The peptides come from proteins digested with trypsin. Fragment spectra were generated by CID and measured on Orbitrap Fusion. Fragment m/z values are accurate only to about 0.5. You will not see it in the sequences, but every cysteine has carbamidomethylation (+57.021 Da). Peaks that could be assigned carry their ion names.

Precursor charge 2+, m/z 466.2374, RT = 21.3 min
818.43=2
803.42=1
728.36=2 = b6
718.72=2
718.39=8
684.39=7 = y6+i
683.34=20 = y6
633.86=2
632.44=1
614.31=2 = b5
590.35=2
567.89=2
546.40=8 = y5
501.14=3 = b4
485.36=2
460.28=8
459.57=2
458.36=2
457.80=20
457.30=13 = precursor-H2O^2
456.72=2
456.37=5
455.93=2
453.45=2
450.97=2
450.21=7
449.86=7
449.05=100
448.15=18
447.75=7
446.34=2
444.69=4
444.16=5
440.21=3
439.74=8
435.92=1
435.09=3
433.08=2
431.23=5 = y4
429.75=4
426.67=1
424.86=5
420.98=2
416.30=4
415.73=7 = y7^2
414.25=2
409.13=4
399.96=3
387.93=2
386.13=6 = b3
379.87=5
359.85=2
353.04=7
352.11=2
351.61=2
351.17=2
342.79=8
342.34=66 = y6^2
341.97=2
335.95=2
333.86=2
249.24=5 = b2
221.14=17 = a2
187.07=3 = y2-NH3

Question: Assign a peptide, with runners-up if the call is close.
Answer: TFHDLNGK
Confidence: near certain, 99%
Other contenders: n/a

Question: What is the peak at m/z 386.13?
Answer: The ion b3 gives the peak at m/z 386.13; it corresponds to the first 3 residues (TFH), charge 1+.

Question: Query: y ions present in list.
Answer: y4, y5, y6 and y7.

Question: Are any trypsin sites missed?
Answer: Zero.

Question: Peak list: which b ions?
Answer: b2, b3, b4, b5 and b6.